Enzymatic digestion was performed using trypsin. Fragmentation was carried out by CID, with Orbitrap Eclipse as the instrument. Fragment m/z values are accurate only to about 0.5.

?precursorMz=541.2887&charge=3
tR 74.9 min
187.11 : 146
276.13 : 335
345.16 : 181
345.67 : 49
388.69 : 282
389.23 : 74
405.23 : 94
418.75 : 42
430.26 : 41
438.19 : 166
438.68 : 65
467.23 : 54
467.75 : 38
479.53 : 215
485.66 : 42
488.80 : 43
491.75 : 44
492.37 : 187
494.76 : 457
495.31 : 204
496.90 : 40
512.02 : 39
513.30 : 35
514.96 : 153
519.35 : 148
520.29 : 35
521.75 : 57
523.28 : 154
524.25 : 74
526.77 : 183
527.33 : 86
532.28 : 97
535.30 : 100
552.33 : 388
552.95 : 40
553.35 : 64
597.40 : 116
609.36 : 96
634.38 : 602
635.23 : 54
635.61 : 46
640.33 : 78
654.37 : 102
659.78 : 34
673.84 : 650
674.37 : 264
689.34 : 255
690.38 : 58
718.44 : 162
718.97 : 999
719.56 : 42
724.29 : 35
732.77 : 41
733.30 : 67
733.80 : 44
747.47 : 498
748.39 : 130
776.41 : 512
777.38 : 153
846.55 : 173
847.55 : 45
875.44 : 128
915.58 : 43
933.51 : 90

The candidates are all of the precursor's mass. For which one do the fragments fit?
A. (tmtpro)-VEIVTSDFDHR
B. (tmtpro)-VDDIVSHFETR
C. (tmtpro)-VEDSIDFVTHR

B = (tmtpro)-VDDIVSHFETR. Per candidate, the matched b and y ions number 9 for A, 19 for B and 4 for C.

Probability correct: 99%
What each peak is: b9(2+) (673.84); b3 (634.38); y6 (776.41); b4 (747.47); y8(2+) (494.76); y4 (552.33); y2 (276.13); y6(2+) (388.69); y5 (689.34); y5(2+) (345.16); b5 (846.55); y7(2+) (438.19); y6 13C (777.38); b2 (519.35); b4 13C (748.39); y7 (875.44); b8(2+) (609.36); y3 (405.23); b6 (933.51); y5 13C (690.38); b3 13C (635.23); b5 13C (847.55); b6-H2O (915.58); b2 13C (520.29)